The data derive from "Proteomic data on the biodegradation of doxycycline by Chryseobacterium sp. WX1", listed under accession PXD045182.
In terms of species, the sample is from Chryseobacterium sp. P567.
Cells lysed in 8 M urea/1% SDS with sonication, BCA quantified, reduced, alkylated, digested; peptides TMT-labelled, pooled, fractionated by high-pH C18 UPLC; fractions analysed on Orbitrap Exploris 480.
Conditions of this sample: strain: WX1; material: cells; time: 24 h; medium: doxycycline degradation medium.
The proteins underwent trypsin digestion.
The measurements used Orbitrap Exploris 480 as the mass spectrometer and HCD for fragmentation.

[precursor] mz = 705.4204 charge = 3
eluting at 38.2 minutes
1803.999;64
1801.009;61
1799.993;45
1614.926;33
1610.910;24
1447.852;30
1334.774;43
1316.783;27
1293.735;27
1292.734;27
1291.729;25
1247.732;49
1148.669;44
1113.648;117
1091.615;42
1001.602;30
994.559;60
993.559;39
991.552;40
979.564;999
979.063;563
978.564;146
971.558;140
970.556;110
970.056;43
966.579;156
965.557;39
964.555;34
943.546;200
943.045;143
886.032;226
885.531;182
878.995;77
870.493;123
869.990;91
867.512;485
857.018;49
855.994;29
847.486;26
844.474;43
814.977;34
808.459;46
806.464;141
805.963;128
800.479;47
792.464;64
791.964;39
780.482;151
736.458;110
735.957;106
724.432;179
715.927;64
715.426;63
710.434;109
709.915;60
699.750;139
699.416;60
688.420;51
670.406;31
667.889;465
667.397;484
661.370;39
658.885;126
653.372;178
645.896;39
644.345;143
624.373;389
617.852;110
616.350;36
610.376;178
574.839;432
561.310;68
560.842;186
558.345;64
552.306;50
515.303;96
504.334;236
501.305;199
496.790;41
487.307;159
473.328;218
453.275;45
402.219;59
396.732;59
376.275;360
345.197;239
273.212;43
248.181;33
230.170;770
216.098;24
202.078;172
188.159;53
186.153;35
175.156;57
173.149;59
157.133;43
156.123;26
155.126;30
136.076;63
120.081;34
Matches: {"(tmt)-DGLEK(tmt)FVSIYQK(tmt)": "secure, 99%"}
Mods: a TMT 6/10/11-plex tag on the N-terminus, a TMT 6/10/11-plex tag on K5 and a TMT 6/10/11-plex tag on K12 | Chemical formula: C90[13C]12H163N18[15N]3O26 | Calculated mass: 2113.2392 Da | Bond coverage: 11 of 11 | Measured neutral mass: 2113.239 Da | Order taken from the database: none
Peak identities: 120.081 imm F, 136.076 imm Y, 230.170 cleaved tag, 345.197 b1, 376.275 y1, 402.219 b2, 487.307 a3, 501.305 b5++, 504.334 y2, 515.303 b3, 574.839 b6++, 616.350 a4, 624.373 b7++, 644.345 b4, 658.885 b8-H2O++, 667.397 y3, 667.889 b8++, 699.416 parent-H2O+++, 699.750 parent-NH3+++, 715.426 b9-H2O++, 715.927 b9-H2O++ M+1, 724.432 b9++, 735.957 y8++, 736.458 y8++ M+1, 780.482 y4, 791.964 y9-NH3++, 792.464 y9-NH3++ M+1, 800.479 y9++, 805.963 b10++, 806.464 b10++ M+1, 857.018 y10++, 867.512 y5, 869.990 b11++, 870.493 b11++ M+1, 885.531 y11++, 886.032 y11++ M+1, 966.579 y6, 1001.602 b5, 1113.648 y7, 1148.669 b6, 1247.732 b7, 1334.774 b8, 1447.852 b9, 1610.910 b10